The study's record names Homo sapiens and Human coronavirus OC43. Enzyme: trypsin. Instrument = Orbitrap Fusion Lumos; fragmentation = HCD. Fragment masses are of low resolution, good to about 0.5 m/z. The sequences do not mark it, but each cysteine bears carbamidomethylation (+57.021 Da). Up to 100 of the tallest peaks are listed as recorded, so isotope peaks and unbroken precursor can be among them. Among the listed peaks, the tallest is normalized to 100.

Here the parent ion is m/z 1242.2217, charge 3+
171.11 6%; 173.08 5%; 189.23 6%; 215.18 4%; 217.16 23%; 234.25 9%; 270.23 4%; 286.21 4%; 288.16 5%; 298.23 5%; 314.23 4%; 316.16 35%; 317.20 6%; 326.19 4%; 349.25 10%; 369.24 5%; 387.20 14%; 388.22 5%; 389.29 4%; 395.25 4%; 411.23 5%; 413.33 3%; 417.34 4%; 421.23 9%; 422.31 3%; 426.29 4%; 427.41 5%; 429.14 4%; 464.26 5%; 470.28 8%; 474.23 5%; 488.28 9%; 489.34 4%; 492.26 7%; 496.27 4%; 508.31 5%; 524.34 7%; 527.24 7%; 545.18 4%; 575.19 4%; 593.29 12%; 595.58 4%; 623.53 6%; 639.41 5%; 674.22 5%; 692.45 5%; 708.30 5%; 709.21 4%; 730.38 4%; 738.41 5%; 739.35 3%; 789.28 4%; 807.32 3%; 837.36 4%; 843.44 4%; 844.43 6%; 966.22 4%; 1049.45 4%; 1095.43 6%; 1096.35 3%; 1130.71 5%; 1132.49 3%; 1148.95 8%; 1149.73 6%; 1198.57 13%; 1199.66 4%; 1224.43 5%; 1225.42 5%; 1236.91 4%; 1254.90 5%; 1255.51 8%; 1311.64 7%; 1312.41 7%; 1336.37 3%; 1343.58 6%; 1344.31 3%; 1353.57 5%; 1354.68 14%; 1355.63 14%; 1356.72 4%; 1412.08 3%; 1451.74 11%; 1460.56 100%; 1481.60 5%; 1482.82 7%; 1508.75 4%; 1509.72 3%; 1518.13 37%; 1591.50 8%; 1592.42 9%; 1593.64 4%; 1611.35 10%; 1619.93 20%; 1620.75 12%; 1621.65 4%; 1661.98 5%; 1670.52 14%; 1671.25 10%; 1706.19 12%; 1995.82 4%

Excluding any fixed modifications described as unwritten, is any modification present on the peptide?
No, nothing to report.

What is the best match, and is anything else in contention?
1) TDVATGFDPLSLLVAETEQQQKEEEEEDEDDSK, firm

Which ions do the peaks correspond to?
234.25 y2; 349.25 y3; 464.26 y4; 593.29 y5; 708.30 y6; 837.36 y7; 1095.43 y9; 1224.43 y10; 1353.57 y11; 1481.60 y12; 1354.68 y23++; 217.16 b2; 316.16 b3; 387.20 b4; 488.28 b5; 692.45 b7; 807.32 b8; 575.19 y5-H2O; 298.23 b3-H2O; 369.24 b4-H2O; 470.28 b5-H2O; 527.24 b6-H2O; 1482.82 b15-H2O; 189.23 a2; 288.16 a3; 1096.35 y9 isotope; 1225.42 y10 isotope

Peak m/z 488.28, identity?
For m/z 488.28, the assignment is b5: the first 5 residues (TDVAT), charge 1+.

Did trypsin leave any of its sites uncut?
1 missed, following K22.

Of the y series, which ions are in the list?
y2, y3, y4, y5, y6, y7, y9, y10, y11, y12 and y23.